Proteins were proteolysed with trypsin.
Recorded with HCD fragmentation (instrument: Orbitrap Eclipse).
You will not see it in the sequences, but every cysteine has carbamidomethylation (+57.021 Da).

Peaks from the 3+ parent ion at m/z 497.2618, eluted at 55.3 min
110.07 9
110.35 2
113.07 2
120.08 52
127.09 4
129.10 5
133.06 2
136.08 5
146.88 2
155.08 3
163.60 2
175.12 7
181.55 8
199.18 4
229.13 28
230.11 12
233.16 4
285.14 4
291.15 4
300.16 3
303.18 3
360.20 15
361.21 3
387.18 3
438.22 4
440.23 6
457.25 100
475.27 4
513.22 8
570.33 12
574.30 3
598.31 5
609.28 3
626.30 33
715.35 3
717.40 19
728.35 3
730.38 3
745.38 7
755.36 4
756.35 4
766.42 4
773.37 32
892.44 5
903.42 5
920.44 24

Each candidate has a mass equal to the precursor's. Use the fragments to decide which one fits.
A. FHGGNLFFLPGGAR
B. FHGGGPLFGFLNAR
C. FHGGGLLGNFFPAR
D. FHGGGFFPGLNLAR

The answer is A. Tally of matched b and y ions: 13 for A, 3 for B, 3 for C and 2 for D.

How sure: 99%
Ions assigned: y1+ at 175.12 | y3+ at 303.18 | y4+ at 360.20 | y5+ at 457.25 | y5++ at 229.13 | y6+ at 570.33 | y7+ at 717.40 | b2+ at 285.14 | b5+ at 513.22 | b6+ at 626.30 | b7+ at 773.37 | b7++ at 387.18 | b8+ at 920.44 | y5-NH3+ at 440.23 | b6-NH3+ at 609.28 | b7-H2O+ at 755.36 | b7-NH3+ at 756.35 | b8-NH3+ at 903.42 | a6+ at 598.31 | a7+ at 745.38 | a8+ at 892.44 | int. PG-CO at 127.09 | int. PG at 155.08 | H immonium at 110.07 | F immonium at 120.08